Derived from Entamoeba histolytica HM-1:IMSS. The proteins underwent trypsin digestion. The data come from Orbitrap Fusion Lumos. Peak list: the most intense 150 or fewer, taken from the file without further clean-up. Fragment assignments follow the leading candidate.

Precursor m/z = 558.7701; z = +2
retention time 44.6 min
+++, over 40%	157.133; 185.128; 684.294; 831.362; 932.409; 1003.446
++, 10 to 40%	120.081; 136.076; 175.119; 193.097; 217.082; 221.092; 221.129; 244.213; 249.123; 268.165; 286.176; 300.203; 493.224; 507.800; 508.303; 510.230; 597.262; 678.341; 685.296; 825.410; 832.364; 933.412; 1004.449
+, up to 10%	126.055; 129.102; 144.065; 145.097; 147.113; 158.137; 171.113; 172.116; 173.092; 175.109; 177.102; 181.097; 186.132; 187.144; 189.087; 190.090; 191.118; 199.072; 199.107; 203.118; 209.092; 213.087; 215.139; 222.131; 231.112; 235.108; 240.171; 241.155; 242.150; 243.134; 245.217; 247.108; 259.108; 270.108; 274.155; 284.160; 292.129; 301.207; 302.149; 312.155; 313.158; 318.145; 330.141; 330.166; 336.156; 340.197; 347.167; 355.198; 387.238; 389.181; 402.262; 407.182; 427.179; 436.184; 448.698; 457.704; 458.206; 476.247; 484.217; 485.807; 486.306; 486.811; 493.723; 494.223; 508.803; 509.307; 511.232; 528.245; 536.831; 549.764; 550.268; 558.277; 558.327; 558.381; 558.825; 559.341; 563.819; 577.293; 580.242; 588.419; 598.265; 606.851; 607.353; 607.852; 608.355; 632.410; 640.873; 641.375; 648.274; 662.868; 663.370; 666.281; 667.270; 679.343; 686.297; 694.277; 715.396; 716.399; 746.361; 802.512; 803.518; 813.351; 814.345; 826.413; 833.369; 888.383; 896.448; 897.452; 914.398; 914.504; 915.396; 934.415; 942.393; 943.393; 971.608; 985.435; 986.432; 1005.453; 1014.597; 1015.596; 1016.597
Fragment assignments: immonium F = 120.08; immonium Y = 136.08; int AT-28 = 145.10; a2 = 157.13; a2 isotope = 158.14; int AT = 173.09; y1 = 175.12; b2 = 185.13; b2 isotope = 186.13; int TF-28 = 221.13; int TF-28 isotope = 222.13; int TF-18 = 231.11; int FS = 235.11; int TF = 249.12; b3-18 = 268.17; b3 = 286.18; int TFS-18 = 318.15; y3-17 = 330.14; int TFS = 336.16; y3 = 347.17; y7-18(2+) = 407.18; y8-18(2+) = 457.70; y8-18(2+) isotope = 458.21; y9-18(2+) = 493.22; y9-18(2+) isotope = 493.72; y9-18(2+) 2nd isotope = 494.22; y4 = 510.23; y4 isotope = 511.23; precursor-18(2+) = 549.76; precursor-18(2+) isotope = 550.27; y5 = 597.26; y5 isotope = 598.27; y6-18 = 666.28; y6-17 = 667.27; y6 = 684.29; y6 isotope = 685.30; y6 2nd isotope = 686.30; y7-18 = 813.35; y7 = 831.36; y7 isotope = 832.36; y7 2nd isotope = 833.37; y8-18 = 914.40; y8-18 isotope = 915.40; y8 = 932.41; y8 isotope = 933.41; y8 2nd isotope = 934.42; y9-18 = 985.44; y9-18 isotope = 986.43; y9 = 1003.45; y9 isotope = 1004.45; y9 2nd isotope = 1005.45
Hits:
1) IATFSSYGDR	0.99
Elemental formula: C49H73N13O17; Theoretical neutral mass: 1115.5247 Da; Error: +0.8 ppm; Intensity explained: 64%; Bond coverage: 8 of 9; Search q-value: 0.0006; Measured neutral mass: 1115.526 Da
Further peaks fit a co-eluting peptide: GYAFTTTAER [z=2] - b2 = 221.09; b3 = 292.13; y4 = 476.25; y5 = 577.29; y6 = 678.34; y7 = 825.41; y8 = 896.45